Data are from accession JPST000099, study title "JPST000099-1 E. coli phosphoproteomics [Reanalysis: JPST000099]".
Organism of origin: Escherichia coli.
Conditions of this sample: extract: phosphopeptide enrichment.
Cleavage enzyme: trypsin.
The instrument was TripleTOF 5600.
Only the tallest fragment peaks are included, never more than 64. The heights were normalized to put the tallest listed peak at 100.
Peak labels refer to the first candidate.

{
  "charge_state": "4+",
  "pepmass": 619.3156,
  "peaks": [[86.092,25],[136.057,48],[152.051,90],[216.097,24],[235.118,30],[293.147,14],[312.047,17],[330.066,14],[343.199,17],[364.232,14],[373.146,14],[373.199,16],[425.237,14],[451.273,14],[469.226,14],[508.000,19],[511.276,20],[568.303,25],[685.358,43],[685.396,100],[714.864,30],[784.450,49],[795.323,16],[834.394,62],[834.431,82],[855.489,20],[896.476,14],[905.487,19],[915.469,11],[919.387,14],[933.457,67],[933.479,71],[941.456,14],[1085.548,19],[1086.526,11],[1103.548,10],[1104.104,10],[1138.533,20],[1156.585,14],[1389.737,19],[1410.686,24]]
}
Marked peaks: 343.199 is y5++, 451.273 is y3+, 568.303 is internal PELEV, 685.396 is y5+, 714.864 is y13++, 784.450 is y6+, 834.394 is b7+, 855.489 is y7+, 915.469 is b8-H2O+, 933.457 is b8+, 933.479 is y17-NH3++, 1085.548 is y9+, 1156.585 is y10+, 1389.737 is b13+, 1410.686 is y13-H2O+
Assignment: DLHPELEVIGTNADDAVPHYLR (confidence 90%)
Modifications: none | Monoisotopic mass: 2473.2238 Da | Share of listed intensity explained: 46% | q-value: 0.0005 | Source protein: Pyridoxal phosphate phosphatase YigL (yigL, Q8X8L6) | Location: 240-261 | Measured neutral mass: 2473.233 Da